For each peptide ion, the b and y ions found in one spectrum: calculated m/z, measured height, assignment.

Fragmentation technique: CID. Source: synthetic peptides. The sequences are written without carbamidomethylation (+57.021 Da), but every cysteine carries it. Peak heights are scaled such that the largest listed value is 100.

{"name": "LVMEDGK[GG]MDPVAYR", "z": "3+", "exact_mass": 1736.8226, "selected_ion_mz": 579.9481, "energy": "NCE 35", "mass": [213.160, 303.174, 338.182, 360.687, 409.219, 426.208, 473.243, 508.288, 509.738, 567.252, 605.341, 633.301, 665.312, 697.822, 720.367, 763.342, 812.877, 851.408, 887.429, 1018.470, 1133.497], "height": [6, 9, 1, 2, 5, 1, 1, 2, 3, 13, 14, 3, 1, 5, 4, 100, 3, 2, 1, 1, 3], "ann": ["b2", "y5^2", "y2", "y6^2", "y3", "y7^2", "b4", "y4", "b8^2", "b9^2", "y5", "y10^2", "b11^2", "y11^2", "y6", "y12^2", "y13^2", "y7", "b7", "b8", "b9"]}

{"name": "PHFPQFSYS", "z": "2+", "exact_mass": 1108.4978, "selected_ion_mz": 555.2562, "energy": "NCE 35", "mass": [235.119, 269.113, 304.153, 356.145, 382.187, 502.735, 503.214, 506.730, 607.299, 728.325, 754.367, 841.399, 875.393, 1004.462], "height": [13, 25, 8, 22, 16, 100, 56, 36, 27, 20, 95, 59, 16, 10], "ann": ["b2", "y2", "b5^2", "y3", "b3", "b8^2", "y4", "y8^2", "b5", "y6", "b6", "b7", "y7", "b8"]}

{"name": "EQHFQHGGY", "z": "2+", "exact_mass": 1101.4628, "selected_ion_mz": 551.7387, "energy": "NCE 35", "mass": [182.081, 239.103, 258.108, 296.124, 335.651, 395.167, 404.180, 423.188, 433.183, 461.202, 487.217, 561.242, 670.294, 708.310, 807.353, 845.369, 864.375, 921.396, 973.427], "height": [18, 4, 6, 13, 1, 29, 13, 100, 43, 58, 21, 10, 16, 44, 15, 39, 2, 4, 4], "ann": ["y1", "y2", "b2", "y3", "b5^2", "b3", "b6^2", "y7^2", "y4", "b8^2", "y8^2", "y5", "b5", "y6", "b6", "y7", "b7", "b8", "y8"]}

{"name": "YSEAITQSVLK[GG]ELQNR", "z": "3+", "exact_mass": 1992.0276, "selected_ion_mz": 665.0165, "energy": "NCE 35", "mass": [251.103, 289.162, 380.145, 417.220, 451.182, 507.788, 530.305, 557.322, 564.266, 600.838, 659.347, 715.392, 732.372, 771.934, 788.914, 793.373, 807.452, 852.944, 871.973, 880.405, 901.485, 909.965, 915.489, 979.473, 1014.569, 1092.557], "height": [12, 6, 5, 16, 28, 15, 10, 4, 12, 12, 8, 58, 4, 57, 3, 2, 68, 1, 100, 1, 4, 2, 34, 2, 5, 3], "ann": ["b2", "y2", "b3", "y3", "b4", "y7^2", "y4", "y8^2", "b5", "y9^2", "y5", "y11^2", "b12^2", "y12^2", "b13^2", "b7", "y13^2", "b14^2", "y14^2", "b8", "y6", "b15^2", "y15^2", "b9", "y7", "b10"]}

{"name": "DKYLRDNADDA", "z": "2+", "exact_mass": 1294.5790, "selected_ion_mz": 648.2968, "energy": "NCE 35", "mass": [205.082, 244.129, 320.109, 391.146, 396.206, 407.193, 453.227, 488.746, 505.189, 520.277, 526.736, 546.259, 590.783, 603.773, 620.216, 676.378, 776.317, 791.405, 889.401, 905.448, 976.485, 1052.464, 1091.512], "height": [2, 5, 2, 2, 1, 9, 2, 12, 5, 8, 6, 68, 39, 100, 18, 8, 12, 20, 25, 6, 7, 38, 5], "ann": ["y2", "b2", "y3", "y4", "b6^2", "b3", "b7^2", "b8^2", "y5", "b4", "y9^2", "b9^2", "y10^2", "b10^2", "y6", "b5", "y7", "b6", "y8", "b7", "b8", "y9", "b9"]}

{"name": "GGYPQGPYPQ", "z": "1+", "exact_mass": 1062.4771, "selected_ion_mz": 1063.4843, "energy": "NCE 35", "mass": [407.193, 503.225, 504.245, 561.267, 657.299, 786.378, 820.362, 917.415, 949.441], "height": [1, 2, 5, 15, 3, 100, 47, 8, 11], "ann": ["y3", "b5", "y4", "y5", "b7", "y7", "b8", "b9", "y8"]}

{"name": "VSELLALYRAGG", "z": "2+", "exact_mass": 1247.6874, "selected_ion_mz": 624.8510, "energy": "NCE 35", "mass": [204.098, 316.150, 360.199, 429.234, 467.279, 523.262, 531.801, 542.318, 558.824, 575.317, 587.335, 613.356, 636.346, 707.383, 726.440, 820.468, 889.503, 933.552, 1045.604, 1062.594, 1116.641], "height": [7, 2, 27, 6, 2, 100, 2, 23, 28, 3, 18, 16, 34, 53, 38, 17, 18, 5, 39, 2, 6], "ann": ["y3", "b3", "y4", "b4", "y9^2", "y5", "y10^2", "b5", "b10^2", "y11^2", "b11^2", "b6", "y6", "y7", "b7", "y8", "b8", "y9", "b9", "y10", "b10"]}

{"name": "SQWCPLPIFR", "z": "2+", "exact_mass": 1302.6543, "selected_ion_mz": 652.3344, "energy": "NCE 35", "mass": [216.098, 322.187, 402.177, 451.749, 532.324, 544.789, 562.208, 608.818, 645.408, 742.461, 772.345, 902.492, 982.482, 1088.571, 1129.550], "height": [10, 5, 15, 1, 31, 74, 36, 2, 2, 100, 20, 44, 5, 32, 5], "ann": ["b2", "y2", "b3", "y7^2", "y4", "y8^2", "b4", "y9^2", "y5", "y6", "b6", "y7", "b8", "y8", "b9"]}

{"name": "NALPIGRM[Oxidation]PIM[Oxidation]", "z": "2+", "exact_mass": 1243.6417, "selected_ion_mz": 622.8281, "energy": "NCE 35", "mass": [186.087, 299.171, 376.190, 473.746, 509.308, 530.288, 540.305, 566.330, 679.327, 736.348, 849.432, 869.466, 946.485, 1079.603], "height": [1, 33, 5, 100, 2, 21, 7, 1, 2, 9, 1, 6, 88, 5], "ann": ["b2", "b3", "y3", "y8^2", "b5", "y9^2", "b10^2", "b6", "y5", "y6", "y7", "b8", "y8", "b10"]}

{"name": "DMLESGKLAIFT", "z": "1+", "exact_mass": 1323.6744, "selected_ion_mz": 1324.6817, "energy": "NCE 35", "mass": [489.201, 576.233, 633.255, 692.434, 749.456, 761.350, 836.488, 874.434, 945.471, 965.530, 1058.555, 1078.614, 1205.623, 1209.655], "height": [3, 4, 5, 2, 4, 11, 7, 43, 47, 2, 100, 2, 82, 18], "ann": ["b4", "b5", "b6", "y6", "y7", "b7", "y8", "b8", "b9", "y9", "b10", "y10", "b11", "y11"]}

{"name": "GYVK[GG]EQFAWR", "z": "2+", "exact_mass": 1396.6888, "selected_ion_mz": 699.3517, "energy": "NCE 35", "mass": [221.092, 320.160, 354.185, 361.198, 432.235, 539.775, 562.298, 579.304, 589.309, 612.296, 670.841, 691.341, 707.362, 819.400, 836.405, 966.468, 1037.505, 1078.543, 1177.611, 1223.584], "height": [5, 8, 1, 28, 43, 57, 24, 39, 100, 2, 10, 12, 26, 17, 68, 23, 22, 33, 5, 25], "ann": ["b2", "b3", "y5^2", "y2", "y3", "y7^2", "b4", "y4", "y8^2", "b9^2", "y9^2", "b5", "y5", "b6", "y6", "b7", "b8", "y7", "y8", "b9"]}

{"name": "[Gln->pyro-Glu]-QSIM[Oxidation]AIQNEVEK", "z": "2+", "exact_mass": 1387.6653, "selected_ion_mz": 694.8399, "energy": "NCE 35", "mass": [276.155, 312.155, 373.688, 375.224, 459.191, 504.266, 530.228, 539.266, 595.808, 618.309, 639.324, 643.312, 746.368, 771.371, 859.452, 885.413, 930.489, 1014.456, 1077.525, 1113.525, 1242.567], "height": [5, 3, 1, 6, 25, 8, 47, 27, 9, 36, 1, 74, 100, 7, 24, 5, 29, 10, 1, 8, 8], "ann": ["y2", "b3", "y6^2", "y3", "b4", "y4", "b5", "y9^2", "y10^2", "y5", "y11^2", "b6", "y6", "b7", "y7", "b8", "y8", "b9", "y9", "b10", "b11"]}

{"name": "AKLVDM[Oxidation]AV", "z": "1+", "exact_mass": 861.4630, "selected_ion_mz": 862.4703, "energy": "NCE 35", "mass": [336.159, 412.292, 451.186, 527.319, 550.254, 663.338, 674.354, 745.391, 791.433], "height": [3, 21, 7, 70, 10, 28, 29, 100, 3], "ann": ["y3", "b4", "y4", "b5", "y5", "y6", "b6", "b7", "y7"]}